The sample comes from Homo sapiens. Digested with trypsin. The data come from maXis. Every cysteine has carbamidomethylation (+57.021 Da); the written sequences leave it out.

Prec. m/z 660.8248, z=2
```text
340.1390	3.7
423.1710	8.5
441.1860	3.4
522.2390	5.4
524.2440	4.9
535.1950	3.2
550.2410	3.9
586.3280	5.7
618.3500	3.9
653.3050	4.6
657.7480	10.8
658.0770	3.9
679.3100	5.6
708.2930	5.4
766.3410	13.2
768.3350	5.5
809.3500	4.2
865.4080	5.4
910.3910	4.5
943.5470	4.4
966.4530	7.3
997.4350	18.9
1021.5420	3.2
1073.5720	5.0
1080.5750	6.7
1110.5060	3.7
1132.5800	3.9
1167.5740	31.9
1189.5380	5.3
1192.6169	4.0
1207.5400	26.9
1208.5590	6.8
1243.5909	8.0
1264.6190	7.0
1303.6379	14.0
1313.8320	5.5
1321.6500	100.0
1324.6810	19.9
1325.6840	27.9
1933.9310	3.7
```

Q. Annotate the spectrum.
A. 708.29 y6+ | 809.35 y7+ +T | 910.39 y8+ +T | 997.44 y9+ +S | 1110.51 y10+ +L | 1207.54 y11+ +P | 1189.54 y11-H2O+

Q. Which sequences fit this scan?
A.
* LPLSTTSNEACK (confidence 99%)

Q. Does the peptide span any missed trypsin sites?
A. It has none.

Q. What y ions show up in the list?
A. y6, y7, y8, y9, y10 and y11.

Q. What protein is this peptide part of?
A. Tetratricopeptide repeat protein 38 (TTC38, Q5R3I4), residues 18 to 29.

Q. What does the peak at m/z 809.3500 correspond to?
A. m/z 809.3500 = y7+; the last 7 residues (TSNEACK), charge 1+.